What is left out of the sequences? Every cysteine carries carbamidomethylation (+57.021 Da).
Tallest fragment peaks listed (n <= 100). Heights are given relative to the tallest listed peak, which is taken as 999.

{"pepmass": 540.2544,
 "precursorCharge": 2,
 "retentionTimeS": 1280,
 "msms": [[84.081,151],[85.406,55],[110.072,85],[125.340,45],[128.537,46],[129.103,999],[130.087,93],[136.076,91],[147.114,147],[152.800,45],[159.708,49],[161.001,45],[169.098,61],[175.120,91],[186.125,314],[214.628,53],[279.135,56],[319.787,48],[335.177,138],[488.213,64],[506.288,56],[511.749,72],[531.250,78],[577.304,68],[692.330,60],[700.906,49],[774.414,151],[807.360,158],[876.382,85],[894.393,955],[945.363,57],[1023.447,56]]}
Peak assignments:
mz,ion
147.114,y1 +K
335.177,y3 +GM
577.304,y5 +LE
692.330,y6 +D
807.360,y7 +D
894.393,y8 +S
511.749,y9 2+ +K
186.125,b2 +GK
129.103,y1-H2O
130.087,y1-NH3
876.382,y8-H2O
169.098,b2-NH3
531.250,precursor-H2O 2+
84.081,immonium K-NH3
ID: GKSDDLEGMK (99%)
Elemental formula: C43H74N12O18S
Calculated mass: 1078.4965 Da
Precursor error: -2.1 ppm
Share of listed intensity explained: 75%
Bond coverage: 7 of 9
Neutral mass: 1078.494 Da

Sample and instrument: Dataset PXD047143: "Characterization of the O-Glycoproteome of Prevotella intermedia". The biological material was derived from Prevotella intermedia ATCC 25611 = DSM 20706. Recorded for this sample: strain: ATCC 25611. Proteins were digested with trypsin. Recorded on Orbitrap Fusion Lumos.